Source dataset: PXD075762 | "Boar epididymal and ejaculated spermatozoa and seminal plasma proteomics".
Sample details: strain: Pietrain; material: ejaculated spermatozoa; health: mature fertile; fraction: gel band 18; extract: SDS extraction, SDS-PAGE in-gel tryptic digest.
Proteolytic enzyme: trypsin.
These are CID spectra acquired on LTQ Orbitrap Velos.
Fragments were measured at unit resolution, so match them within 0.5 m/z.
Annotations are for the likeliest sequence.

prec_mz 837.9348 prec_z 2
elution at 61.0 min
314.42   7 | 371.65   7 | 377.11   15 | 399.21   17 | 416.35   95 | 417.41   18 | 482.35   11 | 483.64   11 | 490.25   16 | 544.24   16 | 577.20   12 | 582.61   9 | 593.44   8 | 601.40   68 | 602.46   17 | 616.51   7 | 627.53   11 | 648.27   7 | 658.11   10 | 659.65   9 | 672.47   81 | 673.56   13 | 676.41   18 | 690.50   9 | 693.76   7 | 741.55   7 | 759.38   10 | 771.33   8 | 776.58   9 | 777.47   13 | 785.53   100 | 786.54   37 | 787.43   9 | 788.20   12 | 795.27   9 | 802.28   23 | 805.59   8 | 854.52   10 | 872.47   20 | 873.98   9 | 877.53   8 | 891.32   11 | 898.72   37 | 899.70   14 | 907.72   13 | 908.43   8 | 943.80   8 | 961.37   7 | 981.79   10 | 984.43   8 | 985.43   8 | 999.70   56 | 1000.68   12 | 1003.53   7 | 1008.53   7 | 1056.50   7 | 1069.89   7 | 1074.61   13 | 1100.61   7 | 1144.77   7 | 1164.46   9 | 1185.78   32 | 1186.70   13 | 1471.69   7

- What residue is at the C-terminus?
  That is arginine (R).

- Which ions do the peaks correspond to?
  y4: 416.35
y5: 601.40
y6: 672.47
y7: 785.53
y8: 898.72
y9: 999.70
y10: 1185.78
y10++: 593.44
b3: 377.11
b4: 490.25
b5: 676.41
b6: 777.47
b8: 1003.53
b9: 1074.61
y4-NH3: 399.21
b6-H2O: 759.38
b7-H2O: 872.47
b9-H2O: 1056.50
a5: 648.27
y4 13C: 417.41
y5 13C: 602.46
y6 13C: 673.56
y7 13C: 786.54
y8 13C: 899.70
y9 13C: 1000.68
y10 13C: 1186.70

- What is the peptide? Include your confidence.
  TDC(+57.02)IWTILAK(+57.02)PGSR
How sure: very likely

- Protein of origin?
  Carbohydrate-binding protein AQN-1 (P26322), residues 28 to 41 (other genes whose proteins hold it: 4).

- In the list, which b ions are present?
  b3, b4, b5, b6, b8 and b9.